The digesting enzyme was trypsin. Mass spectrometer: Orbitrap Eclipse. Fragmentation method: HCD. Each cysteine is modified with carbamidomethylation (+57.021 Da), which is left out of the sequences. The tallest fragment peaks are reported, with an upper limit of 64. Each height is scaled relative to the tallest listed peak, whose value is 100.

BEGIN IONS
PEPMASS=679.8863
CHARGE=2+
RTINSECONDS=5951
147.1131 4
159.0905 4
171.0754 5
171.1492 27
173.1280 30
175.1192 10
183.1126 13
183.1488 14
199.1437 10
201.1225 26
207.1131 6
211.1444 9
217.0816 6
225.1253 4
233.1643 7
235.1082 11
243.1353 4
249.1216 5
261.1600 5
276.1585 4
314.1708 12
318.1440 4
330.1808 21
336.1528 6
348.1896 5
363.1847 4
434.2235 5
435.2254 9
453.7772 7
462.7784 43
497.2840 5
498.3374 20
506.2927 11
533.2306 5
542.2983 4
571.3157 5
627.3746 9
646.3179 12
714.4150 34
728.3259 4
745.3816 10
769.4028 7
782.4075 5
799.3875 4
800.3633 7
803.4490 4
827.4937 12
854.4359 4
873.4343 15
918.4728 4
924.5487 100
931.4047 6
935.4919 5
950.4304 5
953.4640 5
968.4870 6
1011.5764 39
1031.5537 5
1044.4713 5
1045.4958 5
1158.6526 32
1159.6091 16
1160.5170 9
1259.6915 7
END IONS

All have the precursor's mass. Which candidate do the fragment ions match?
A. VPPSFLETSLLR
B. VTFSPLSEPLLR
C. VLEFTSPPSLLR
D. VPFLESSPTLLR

Which one? B, VTFSPLSEPLLR. The number of matched b and y ions is 2 for A, 14 for B, 2 for C and 2 for D.

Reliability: confident
Peaks accounted for: 175.1192 [y1+], 498.3374 [y4+], 627.3746 [y5+], 714.4150 [y6+], 827.4937 [y7+], 924.5487 [y8+], 462.7784 [y8++], 1011.5764 [y9+], 506.2927 [y9++], 1158.6526 [y10+], 1259.6915 [y11+], 201.1225 [b2+], 348.1896 [b3+], 435.2254 [b4+], 453.7772 [y8-H2O++], 497.2840 [y9-H2O++], 571.3157 [y10-NH3++], 183.1126 [b2-H2O+], 330.1808 [b3-H2O+], 173.1280 [a2+], 183.1488 [int PL-CO], 207.1131 [int FS-CO], 211.1444 [int PL], 217.0816 [int SE], 235.1082 [int FS], 249.1216 [int TF], 318.1440 [int TFS-H2O], 336.1528 [int TFS]
Apparently also in the isolation window: VVDLMAYMASKE (2+), giving 199.1437 [b2+], 314.1708 [b3+], 363.1847 [y3+], 434.2235 [y4+], 728.3259 [y6+]